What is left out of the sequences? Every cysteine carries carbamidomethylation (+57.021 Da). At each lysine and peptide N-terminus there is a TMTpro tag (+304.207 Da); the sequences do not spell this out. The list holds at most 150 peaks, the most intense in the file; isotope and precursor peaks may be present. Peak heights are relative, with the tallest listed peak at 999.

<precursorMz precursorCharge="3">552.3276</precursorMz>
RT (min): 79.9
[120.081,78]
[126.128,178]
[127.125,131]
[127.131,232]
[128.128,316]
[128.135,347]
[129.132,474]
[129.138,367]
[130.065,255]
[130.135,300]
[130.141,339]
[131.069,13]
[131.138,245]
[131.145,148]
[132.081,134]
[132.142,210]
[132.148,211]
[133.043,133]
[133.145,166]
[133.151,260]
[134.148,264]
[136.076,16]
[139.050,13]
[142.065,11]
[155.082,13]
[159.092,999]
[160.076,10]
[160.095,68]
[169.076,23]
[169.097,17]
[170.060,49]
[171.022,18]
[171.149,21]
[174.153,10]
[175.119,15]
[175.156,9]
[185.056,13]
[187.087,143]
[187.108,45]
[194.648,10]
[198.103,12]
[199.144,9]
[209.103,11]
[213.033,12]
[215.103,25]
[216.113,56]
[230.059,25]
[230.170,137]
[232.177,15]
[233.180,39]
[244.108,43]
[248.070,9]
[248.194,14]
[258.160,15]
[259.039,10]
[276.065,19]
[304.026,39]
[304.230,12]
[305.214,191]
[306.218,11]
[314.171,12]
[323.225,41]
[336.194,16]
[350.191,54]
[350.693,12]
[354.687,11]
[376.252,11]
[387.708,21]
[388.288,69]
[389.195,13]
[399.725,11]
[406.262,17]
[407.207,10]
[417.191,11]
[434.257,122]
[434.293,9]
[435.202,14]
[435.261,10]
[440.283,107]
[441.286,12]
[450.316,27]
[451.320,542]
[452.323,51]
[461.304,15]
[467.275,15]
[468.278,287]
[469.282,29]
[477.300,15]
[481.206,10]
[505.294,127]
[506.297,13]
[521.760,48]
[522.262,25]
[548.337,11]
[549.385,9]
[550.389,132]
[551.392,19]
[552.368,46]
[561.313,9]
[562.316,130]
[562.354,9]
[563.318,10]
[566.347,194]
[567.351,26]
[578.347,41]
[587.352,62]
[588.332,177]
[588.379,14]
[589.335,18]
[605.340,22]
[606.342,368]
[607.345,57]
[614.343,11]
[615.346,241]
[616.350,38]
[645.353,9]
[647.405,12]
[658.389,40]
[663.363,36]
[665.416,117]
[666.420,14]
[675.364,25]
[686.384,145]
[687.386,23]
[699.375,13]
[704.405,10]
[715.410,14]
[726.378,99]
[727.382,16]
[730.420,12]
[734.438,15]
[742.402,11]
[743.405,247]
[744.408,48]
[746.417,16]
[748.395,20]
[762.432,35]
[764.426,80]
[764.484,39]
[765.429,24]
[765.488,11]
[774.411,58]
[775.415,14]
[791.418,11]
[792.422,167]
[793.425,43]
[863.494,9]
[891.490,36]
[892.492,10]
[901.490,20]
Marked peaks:
451.320	y1
550.389	y2
665.416	y3
764.484	y4
434.257	b1
505.294	b2
606.342	b3
792.422	b4
891.490	b5
434.293	y1-NH3
647.405	y3-H2O
588.332	b3-H2O
774.411	b4-H2O
406.262	a1
477.300	a2
578.347	a3
764.426	a4
863.494	a5
171.149	internal VV-CO
187.108	internal VD-CO
199.144	internal VV
215.103	internal VD
314.171	internal VVD
159.092	Imm-W
305.214	tag ion
126.128	reporter ion
127.125	reporter ion
127.131	reporter ion
128.128	reporter ion
128.135	reporter ion
129.132	reporter ion
129.138	reporter ion
130.135	reporter ion
130.141	reporter ion
131.138	reporter ion
131.145	reporter ion
132.142	reporter ion
132.148	reporter ion
133.145	reporter ion
133.151	reporter ion
134.148	reporter ion
160.095	Imm-W 13C
306.218	tag ion 13C
435.261	b1 13C
452.323	y1 13C
506.297	b2 13C
551.392	y2 13C
589.335	b3-H2O 13C
607.345	b3 13C
666.420	y3 13C
765.429	a4 13C
765.488	y4 13C
775.415	b4-H2O 13C
793.425	b4 13C
892.492	b5 13C
Call: EATWVVDVK, 0.99
PTMs: only the fixed ones
Elemental formula: C64[13C]14H125N13[15N]4O21
Monoisotopic mass: 1653.9587 Da
Precursor error: +1.4 ppm
Explained intensity: 66%
Bonds covered: 8 of 8
Residues the ladder does not order: none

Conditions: The material is from Rattus norvegicus. Recorded for this sample: strain: Wistar (RjHan:WI), male; material: liver; fraction: 2. The enzyme used for digestion was trypsin. Fragmentation by HCD; spectra measured on Q Exactive HF.